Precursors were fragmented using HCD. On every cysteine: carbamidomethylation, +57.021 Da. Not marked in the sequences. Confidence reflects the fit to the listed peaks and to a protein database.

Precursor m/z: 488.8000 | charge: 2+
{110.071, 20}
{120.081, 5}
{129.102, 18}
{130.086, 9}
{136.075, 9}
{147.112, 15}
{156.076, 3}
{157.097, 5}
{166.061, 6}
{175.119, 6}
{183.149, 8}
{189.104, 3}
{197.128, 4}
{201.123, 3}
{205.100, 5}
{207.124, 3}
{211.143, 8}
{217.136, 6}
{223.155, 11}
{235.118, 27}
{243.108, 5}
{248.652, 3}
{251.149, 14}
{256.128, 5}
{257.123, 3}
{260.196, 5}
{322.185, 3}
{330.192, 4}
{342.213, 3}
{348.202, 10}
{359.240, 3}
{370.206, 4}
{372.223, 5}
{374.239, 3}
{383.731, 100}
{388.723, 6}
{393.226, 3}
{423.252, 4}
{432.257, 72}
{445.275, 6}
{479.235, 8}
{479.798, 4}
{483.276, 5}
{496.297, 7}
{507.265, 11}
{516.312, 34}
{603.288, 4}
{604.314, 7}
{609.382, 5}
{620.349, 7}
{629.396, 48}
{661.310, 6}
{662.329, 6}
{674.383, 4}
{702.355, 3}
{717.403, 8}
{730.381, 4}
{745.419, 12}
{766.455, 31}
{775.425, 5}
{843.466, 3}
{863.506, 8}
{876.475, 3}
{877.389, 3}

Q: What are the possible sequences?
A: IPHLAANLK [99%]

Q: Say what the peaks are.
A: 147.112 is y1 | 260.196 is y2 | 374.239 is y3 | 445.275 is y4 | 516.312 is y5 | 629.396 is y6 | 766.455 is y7 | 383.731 is y7^2+ | 863.506 is y8 | 432.257 is y8^2+ | 211.143 is b2 | 348.202 is b3 | 717.403 is b7 | 129.102 is y1-H2O | 130.086 is y1-NH3 | 330.192 is b3-H2O | 183.149 is a2 | 479.798 is precursor-H2O^2+ | 207.124 is internal-PH-CO | 223.155 is internal-HL-CO | 235.118 is internal-PH | 251.149 is internal-HL | 257.123 is internal-AAN | 322.185 is internal-HLA | 370.206 is internal-LAAN | 393.226 is internal-HLAA | 604.314 is internal-PHLAAN | 110.071 is imm H

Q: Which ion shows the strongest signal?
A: Assignment for m/z 383.731: y7^2+, i.e. the last 7 residues (HLAANLK), charge 2+.

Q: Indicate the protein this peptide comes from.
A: HAUS augmin-like complex subunit 2 (HAUS2, Q9NVX0), residues 156 to 164.